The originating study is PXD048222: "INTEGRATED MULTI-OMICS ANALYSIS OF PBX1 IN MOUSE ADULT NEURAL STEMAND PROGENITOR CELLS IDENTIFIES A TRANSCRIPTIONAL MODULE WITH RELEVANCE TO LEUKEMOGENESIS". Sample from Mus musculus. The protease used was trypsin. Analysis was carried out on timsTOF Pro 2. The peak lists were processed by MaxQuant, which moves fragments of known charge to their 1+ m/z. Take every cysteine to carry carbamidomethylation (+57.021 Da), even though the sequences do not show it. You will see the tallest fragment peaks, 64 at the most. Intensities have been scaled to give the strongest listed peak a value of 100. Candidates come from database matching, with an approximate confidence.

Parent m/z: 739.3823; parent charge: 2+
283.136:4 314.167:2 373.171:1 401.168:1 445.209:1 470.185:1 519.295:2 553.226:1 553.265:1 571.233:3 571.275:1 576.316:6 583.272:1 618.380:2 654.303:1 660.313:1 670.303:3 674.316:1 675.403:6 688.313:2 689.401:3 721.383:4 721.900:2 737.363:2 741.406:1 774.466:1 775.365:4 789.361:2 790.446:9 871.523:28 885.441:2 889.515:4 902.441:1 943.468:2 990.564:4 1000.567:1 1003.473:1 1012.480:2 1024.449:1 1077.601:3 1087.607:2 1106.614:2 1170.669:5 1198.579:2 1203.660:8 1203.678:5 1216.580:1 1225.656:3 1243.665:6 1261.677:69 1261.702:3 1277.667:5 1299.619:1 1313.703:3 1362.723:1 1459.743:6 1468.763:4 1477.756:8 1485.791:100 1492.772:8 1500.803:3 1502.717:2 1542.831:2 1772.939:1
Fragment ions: 519.30 (y4); 576.32 (y5 +G); 689.40 (y6 +L); 790.45 (y7 +T); 889.52 (y8 +V); 990.56 (y9 +T); 1077.60 (y10 +S); 1261.68 (y12 +PS); 1362.72 (y13 +T); 401.17 (b4); 688.31 (b7 +STV); 789.36 (b8 +T); 902.44 (b9 +L); 1243.67 (y12-H2O); 470.19 (b5-H2O); 571.23 (b6-H2O); 670.30 (b7-H2O); 373.17 (a4); 1477.76 (precursor)
Peptide: DTPSSTVTLGCLVK
ID confidence: 0.99
PTMs: only the fixed ones
Precursor mass error: +0.4 ppm
Cleavages seen: 9 of 13
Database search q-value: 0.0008